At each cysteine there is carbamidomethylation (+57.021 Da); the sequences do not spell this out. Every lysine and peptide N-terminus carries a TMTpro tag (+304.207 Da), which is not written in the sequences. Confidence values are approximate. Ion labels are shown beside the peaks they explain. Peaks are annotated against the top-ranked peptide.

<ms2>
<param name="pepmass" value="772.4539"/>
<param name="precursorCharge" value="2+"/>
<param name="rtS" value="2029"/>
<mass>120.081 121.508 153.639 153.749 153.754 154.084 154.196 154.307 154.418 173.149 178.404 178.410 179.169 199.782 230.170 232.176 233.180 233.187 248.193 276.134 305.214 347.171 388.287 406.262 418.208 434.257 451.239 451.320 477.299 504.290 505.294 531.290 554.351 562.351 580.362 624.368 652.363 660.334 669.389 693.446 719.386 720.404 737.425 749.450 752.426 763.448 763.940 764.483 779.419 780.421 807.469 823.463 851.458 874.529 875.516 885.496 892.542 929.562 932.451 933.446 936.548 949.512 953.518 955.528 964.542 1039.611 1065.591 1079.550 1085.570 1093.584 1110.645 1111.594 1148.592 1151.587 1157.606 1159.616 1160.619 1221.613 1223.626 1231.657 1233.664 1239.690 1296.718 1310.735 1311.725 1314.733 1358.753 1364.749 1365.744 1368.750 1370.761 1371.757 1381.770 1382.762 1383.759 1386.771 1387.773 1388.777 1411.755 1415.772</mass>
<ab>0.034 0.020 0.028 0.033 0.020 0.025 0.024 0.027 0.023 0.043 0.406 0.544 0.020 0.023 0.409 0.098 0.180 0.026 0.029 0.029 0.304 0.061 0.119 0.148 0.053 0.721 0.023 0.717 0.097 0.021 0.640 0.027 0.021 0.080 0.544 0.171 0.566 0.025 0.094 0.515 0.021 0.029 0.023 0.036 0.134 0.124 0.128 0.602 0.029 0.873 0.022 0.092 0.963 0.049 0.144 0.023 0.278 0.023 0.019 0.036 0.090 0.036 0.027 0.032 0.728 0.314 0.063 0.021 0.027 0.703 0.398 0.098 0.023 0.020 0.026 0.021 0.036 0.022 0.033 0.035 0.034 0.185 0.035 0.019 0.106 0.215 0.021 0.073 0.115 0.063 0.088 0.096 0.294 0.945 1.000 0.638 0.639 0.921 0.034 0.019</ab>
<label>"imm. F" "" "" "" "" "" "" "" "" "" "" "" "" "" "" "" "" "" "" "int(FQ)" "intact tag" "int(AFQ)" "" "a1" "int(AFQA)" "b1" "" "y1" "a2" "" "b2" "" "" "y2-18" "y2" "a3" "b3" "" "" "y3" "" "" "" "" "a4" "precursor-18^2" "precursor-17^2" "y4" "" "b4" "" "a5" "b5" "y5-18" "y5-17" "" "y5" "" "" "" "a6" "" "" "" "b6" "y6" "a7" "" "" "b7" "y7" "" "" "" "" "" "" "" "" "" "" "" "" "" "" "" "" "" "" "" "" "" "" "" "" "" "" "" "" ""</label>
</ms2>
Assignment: EAFQALEK (prob. 99%)
Molecular formula: C58[13C]14H116N12[15N]4O20; Theoretical neutral mass: 1542.8903 Da; Protein: Twinfilin-1 (TWF1, Q12792); Residues: 185-192; Protein's organism: Homo sapiens; Measured neutral mass: 1542.893 Da

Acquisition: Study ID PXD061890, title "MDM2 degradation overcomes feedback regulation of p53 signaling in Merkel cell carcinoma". The sample originates from Homo sapiens. Protein digestion was performed with trypsin. Measured on Orbitrap Fusion Lumos (HCD).